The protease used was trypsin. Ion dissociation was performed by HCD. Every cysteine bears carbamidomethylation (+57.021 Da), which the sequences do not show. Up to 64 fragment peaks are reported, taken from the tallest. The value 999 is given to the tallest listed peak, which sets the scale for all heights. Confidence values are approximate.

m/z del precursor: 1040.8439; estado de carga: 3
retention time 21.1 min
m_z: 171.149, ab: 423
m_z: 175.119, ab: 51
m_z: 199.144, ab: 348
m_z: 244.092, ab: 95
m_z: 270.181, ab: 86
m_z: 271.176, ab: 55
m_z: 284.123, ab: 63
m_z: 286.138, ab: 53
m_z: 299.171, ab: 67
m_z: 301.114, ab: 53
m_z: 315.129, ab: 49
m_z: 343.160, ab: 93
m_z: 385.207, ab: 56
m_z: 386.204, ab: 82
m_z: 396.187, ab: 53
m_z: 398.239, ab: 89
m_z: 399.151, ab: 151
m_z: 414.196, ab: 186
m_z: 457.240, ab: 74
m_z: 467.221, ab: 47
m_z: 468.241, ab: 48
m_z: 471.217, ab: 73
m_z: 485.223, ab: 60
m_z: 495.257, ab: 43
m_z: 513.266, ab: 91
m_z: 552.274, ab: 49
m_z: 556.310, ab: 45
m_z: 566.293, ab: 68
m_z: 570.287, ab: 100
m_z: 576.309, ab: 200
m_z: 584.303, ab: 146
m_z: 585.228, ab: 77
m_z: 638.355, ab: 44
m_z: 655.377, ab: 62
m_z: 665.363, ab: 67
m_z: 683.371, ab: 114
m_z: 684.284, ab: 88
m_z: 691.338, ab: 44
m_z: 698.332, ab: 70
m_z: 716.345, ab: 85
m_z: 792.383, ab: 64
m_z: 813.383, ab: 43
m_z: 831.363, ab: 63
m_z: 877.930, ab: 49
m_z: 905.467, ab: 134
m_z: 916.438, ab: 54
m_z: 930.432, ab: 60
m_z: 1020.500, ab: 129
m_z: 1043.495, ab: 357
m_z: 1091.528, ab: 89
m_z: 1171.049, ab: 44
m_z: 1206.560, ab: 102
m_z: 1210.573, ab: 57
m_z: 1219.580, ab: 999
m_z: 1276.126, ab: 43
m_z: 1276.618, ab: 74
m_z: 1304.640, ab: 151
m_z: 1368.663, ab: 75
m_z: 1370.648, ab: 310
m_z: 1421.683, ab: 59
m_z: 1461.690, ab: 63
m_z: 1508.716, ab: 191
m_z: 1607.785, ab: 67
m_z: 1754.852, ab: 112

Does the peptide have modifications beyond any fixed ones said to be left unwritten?
None.

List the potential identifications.
VVADGAGLPGEDWVFVSSKDADLTDTAQTR
Certainty: firm

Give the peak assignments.
y(1): 175.119
y(5): 576.309
y(6): 691.338
y(7): 792.383
y(8): 905.467
y(9): 1020.500
y(10): 1091.528
y(11): 1206.560
y(13): 1421.683
y(14): 1508.716
y(15): 1607.785
y(16): 1754.852
y(16)++: 877.930
y(21)++: 1171.049
y(22)++: 1219.580
y(23)++: 1276.126
y(24)++: 1304.640
y(26)++: 1368.663
y(28)++: 1461.690
b(2): 199.144
b(3): 270.181
b(4): 385.207
b(6): 513.266
b(7): 570.287
b(8): 683.371
y(22)-H2O++: 1210.573
b(6)-H2O: 495.257
b(7)-H2O: 552.274
b(8)-H2O: 665.363
a(2): 171.149
a(8): 655.377
int. ADG: 244.092
int. PGE: 284.123
int. VAD: 286.138
int. GAGL: 299.171
int. DGAG: 301.114
int. ADGA: 315.129
int. VADG: 343.160
int. PGED: 399.151
int. PGEDW: 585.228
y(23)++ M+1: 1276.618